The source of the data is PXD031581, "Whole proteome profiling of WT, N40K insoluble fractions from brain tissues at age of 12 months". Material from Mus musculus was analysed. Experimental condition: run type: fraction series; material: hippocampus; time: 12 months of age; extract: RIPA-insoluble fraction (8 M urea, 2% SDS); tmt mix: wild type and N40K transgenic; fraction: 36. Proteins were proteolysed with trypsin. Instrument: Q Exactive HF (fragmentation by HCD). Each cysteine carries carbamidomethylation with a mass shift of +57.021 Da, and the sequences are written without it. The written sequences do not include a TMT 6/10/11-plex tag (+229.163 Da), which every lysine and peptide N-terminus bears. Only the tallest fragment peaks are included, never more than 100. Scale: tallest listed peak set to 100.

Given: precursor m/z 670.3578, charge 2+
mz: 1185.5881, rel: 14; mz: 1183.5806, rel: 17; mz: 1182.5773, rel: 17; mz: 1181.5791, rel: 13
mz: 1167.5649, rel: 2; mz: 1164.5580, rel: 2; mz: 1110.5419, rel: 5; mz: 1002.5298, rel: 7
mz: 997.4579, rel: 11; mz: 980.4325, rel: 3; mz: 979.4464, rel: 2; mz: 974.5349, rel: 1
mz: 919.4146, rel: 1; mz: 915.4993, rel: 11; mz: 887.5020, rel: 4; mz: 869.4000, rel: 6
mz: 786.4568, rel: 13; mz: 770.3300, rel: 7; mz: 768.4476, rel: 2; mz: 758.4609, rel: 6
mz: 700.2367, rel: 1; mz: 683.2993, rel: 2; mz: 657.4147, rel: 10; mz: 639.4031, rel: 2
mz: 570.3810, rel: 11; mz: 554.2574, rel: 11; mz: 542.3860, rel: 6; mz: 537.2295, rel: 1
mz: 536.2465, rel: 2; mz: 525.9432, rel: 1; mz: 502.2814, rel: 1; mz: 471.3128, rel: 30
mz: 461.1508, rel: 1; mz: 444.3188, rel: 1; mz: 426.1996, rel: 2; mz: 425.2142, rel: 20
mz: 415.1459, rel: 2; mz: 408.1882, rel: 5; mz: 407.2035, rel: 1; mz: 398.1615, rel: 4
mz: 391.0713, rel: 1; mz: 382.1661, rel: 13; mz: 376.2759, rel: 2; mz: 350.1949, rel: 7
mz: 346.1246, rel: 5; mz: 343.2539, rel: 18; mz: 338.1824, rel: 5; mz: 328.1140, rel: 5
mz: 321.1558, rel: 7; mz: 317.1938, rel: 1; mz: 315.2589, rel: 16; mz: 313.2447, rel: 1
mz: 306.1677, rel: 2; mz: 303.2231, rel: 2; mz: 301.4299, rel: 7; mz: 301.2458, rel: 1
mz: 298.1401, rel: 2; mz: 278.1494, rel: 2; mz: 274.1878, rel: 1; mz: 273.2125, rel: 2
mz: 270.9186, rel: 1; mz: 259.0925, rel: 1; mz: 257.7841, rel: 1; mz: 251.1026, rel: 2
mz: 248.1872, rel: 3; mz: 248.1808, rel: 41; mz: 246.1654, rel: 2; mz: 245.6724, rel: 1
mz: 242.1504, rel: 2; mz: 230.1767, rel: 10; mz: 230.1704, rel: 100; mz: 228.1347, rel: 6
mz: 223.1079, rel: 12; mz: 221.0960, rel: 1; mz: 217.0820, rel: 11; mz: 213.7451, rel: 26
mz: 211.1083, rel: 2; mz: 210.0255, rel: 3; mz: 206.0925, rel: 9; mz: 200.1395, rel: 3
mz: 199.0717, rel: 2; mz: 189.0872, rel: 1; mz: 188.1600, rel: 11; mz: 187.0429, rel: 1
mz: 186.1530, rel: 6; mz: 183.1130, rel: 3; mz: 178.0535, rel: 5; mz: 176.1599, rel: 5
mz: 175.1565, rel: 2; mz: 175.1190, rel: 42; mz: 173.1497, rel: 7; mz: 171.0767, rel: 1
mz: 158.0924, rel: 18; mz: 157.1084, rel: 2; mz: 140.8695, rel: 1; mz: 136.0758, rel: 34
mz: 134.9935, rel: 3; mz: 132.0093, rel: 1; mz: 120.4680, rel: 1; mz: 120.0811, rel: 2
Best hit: IQVSEESYR
Match probability: 0.99
Theoretical neutral mass: 1338.6982 Da | Mass error: +2.1 ppm | Intensity explained: 63% | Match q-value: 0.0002 | Species: Mus musculus
Ions assigned: 175.12 -> y1 +R; 338.18 -> y2 +Y; 425.21 -> y3 +S; 554.26 -> y4 +E; 683.30 -> y5 +E; 770.33 -> y6 +S; 869.40 -> y7 +V; 997.46 -> y8 +Q; 343.25 -> b1 +I; 471.31 -> b2 +Q; 570.38 -> b3 +V; 657.41 -> b4 +S; 786.46 -> b5 +E; 915.50 -> b6 +E; 1002.53 -> b7 +S; 157.11 -> y1-H2O; 158.09 -> y1-NH3; 321.16 -> y2-NH3; 407.20 -> y3-H2O; 408.19 -> y3-NH3; 536.25 -> y4-H2O; 537.23 -> y4-NH3; 426.20 -> y7-H2O++; 979.45 -> y8-H2O; 980.43 -> y8-NH3; 639.40 -> b4-H2O; 768.45 -> b5-H2O; 315.26 -> a1; 542.39 -> a3; 758.46 -> a5; 887.50 -> a6; 974.53 -> a7; 189.09 -> internal-SE-CO; 199.07 -> internal-SE-H2O; 200.14 -> internal-QV-CO; 217.08 -> internal-SE; 223.11 -> internal-SY-CO; 228.13 -> internal-QV; 251.10 -> internal-SY; 259.09 -> internal-EE; 328.11 -> internal-SEE-H2O; 346.12 -> internal-SEE; 136.08 -> imm(Y); 230.17 -> tag ion